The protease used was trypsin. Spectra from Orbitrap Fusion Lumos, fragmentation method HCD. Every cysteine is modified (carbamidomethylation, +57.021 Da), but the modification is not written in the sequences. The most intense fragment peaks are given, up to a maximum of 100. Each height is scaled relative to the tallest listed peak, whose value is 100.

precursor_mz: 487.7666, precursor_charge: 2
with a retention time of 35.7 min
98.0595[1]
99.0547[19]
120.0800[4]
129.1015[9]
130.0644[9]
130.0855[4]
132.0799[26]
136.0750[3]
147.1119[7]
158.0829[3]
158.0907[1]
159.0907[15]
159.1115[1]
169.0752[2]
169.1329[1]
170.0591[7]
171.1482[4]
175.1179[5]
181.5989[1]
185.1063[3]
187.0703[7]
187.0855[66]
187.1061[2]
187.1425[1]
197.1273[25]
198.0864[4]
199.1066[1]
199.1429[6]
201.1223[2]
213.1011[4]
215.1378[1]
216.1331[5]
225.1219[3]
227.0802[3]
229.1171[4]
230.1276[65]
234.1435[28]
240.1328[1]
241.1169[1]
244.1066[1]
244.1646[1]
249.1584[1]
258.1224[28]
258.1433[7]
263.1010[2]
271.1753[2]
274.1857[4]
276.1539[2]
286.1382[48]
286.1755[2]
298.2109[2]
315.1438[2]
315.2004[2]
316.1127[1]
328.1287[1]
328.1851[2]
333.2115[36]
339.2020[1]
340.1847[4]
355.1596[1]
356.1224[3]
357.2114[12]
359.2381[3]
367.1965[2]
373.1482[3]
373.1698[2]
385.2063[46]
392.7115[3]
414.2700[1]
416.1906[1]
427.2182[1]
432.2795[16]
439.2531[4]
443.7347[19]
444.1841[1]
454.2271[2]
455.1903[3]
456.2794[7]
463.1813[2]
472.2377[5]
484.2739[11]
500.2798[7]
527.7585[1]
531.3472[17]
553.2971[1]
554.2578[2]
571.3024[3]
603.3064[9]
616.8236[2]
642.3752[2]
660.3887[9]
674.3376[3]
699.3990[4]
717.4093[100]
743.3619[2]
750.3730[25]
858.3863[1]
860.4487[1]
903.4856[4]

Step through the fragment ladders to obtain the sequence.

The precursor at m/z 487.7666, charge 2+, has a neutral mass of 973.519 Da.

The y ions, taken from the C-terminus, build up from water plus a proton (19.018):
y1 147.1119: +128.0941 = K
y2 234.1435: +87.0316 = S
y3 333.2115: +99.0680 = V
y4 432.2795: +99.0680 = V
y5 531.3472: +99.0677 = V
y6 660.3887: +129.0415 = E
y7 717.4093: +57.0206 = G
y8 903.4856: +186.0763 = W
From the end of the y ladder to the whole peptide (MH+): 71.04 = A

b series | from N-terminus | start H+ (1.007):
b2 258.1224: +257.1151 = tentatively A + W, or E + Q, order unknown
b3 315.1438: +57.0214 = G
b4 444.1841: +129.0403 = E

It matches AWGEVVVSK, which is 973.523 Da by calculation.

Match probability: 99%
What each peak is: 717.4093 is y7, 230.1276 is a2, 286.1382 is int. GEV, 385.2063 is int. GEVV, 333.2115 is y3, 258.1224 is b2, 234.1435 is y2, 443.7347 is y8-NH3++, 531.3472 is y5, 432.2795 is y4, 159.0907 is imm. W, 129.1015 is y1-H2O, 660.3887 is y6, 187.0703 is int. GE, 147.1119 is y1, 199.1429 is int. VV, 216.1331 is y2-H2O, 699.3990 is y7-H2O, 171.1482 is int. VV-CO, 130.0855 is y1-NH3, 229.1171 is int. EV, 903.4856 is y8, 373.1482 is int. WGE, 328.1851 is int. EVV, 315.1438 is b3, 298.2109 is int. VVV, 187.1061 is int. VS, 201.1223 is int. EV-CO, 286.1755 is int. VVS, 315.2004 is y3-H2O, 642.3752 is y6-H2O, 244.1066 is int. WG, 159.1115 is int. VS-CO, 444.1841 is b4, 414.2700 is y4-H2O, 416.1906 is a4